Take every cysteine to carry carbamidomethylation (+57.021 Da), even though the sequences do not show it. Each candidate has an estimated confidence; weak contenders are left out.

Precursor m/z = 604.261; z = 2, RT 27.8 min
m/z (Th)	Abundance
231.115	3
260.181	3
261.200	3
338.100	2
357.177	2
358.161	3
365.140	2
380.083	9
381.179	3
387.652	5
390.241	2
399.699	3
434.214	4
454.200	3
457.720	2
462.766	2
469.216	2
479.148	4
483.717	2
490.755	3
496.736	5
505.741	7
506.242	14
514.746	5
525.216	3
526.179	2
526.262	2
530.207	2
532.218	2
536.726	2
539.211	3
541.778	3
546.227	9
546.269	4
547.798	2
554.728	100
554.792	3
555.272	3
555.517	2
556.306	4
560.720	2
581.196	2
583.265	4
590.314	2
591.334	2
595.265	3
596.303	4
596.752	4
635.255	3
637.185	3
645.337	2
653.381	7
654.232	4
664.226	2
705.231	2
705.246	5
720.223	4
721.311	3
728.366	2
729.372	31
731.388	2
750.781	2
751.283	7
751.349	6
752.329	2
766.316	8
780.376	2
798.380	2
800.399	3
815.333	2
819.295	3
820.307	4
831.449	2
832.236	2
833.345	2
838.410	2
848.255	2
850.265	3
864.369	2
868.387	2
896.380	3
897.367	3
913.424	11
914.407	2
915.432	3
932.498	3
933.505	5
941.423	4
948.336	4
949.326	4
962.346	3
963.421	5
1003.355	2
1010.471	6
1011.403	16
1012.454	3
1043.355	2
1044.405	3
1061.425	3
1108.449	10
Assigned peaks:
  729.37 y6+
  896.38 y7+
  1011.40 y8+
  1108.45 y9+
  554.73 y9++
  479.15 b4+
  705.25 b6+
  819.30 b7+
  948.34 b8+
  1061.43 b9+
  399.70 y7-H3PO4++
  913.42 y8-H3PO4+
  1010.47 y9-H3PO4+
  505.74 y9-H3PO4++
  546.23 y9-NH3++
  381.18 b4-H3PO4+
  721.31 b7-H3PO4+
  1044.41 b9-NH3+
  555.27 parent-H3PO4++
  595.27 parent-H2O++
  357.18 int NEL
  380.08 int PDS[Phospho]
  720.22 int PDS[Phospho]PEN
Candidate: VPDS[Phospho]PENELK [confident]
Modified residues: phosphorylation on S4; Elemental formula: C48H79N12O22P; Theoretical neutral mass: 1206.5169 Da; Explained intensity: 50%; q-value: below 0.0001; Species: Homo sapiens

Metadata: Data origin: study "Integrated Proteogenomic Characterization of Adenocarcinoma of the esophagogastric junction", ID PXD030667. The sample was sourced from Homo sapiens. The proteins had been digested by trypsin. Acquisition instrument: autoflex.